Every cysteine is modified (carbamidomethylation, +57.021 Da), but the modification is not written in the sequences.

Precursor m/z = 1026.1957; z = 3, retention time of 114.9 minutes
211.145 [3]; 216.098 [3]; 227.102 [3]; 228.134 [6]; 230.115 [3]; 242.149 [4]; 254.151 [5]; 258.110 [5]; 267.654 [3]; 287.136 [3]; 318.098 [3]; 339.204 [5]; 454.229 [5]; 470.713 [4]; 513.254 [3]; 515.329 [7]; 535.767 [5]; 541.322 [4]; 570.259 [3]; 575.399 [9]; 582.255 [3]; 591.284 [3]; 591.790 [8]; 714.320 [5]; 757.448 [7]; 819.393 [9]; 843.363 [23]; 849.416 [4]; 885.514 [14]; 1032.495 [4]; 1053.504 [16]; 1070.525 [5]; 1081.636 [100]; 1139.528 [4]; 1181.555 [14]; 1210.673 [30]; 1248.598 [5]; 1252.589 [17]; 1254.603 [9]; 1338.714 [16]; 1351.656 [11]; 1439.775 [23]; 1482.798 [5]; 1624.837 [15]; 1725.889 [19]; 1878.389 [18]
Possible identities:
- INFHSDEPLQAVTNATQEPVQEINLLR (confidence 0.99)
Elemental formula: C134H214N38O45 | Error: +0.9 ppm | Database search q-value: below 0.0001 | Protein: Zinc finger, DBF-type containing 2 (Zdbf2, D4A582) | Order not shown by the fragments: I1-N2, F3-D6, N14-A15, P19-V20, E22-I23, N24-R27
Assigned peaks:
int(PL) 211.145
int(TN) 216.098
int(EP) 227.102
b2 228.134
int(TQ) 230.115
int(LQ) 242.149
int(QE) 258.110
int(TNA) 287.136
int(PLQ) 339.204
int(QEPV) 454.229
b8++ 470.713
y4 515.329
y9++ 541.322
b10++ 591.284
b6 714.320
y6 757.448
b15++ 819.393
b7 843.363
y7 885.514
b9 1053.504
y9 1081.636
b10 1181.555
y10 1210.673
b11 1252.589
y11 1338.714
b12 1351.656
y12 1439.775
y14 1624.837
y15 1725.889

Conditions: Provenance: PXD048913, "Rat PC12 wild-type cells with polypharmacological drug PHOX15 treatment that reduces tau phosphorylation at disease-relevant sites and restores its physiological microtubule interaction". organism=Rattus norvegicus. NGF-differentiated PC12 cells were lysed in 8 M urea, reduced, alkylated and digested with trypsin/Lys-C; phosphopeptides were enriched with TiO2. Nano-LC on a PepMap C18 column, 180 min gradient, Q Exactive, label-free quantification. Protein digestion was performed with trypsin. MS/MS acquired on Q Exactive.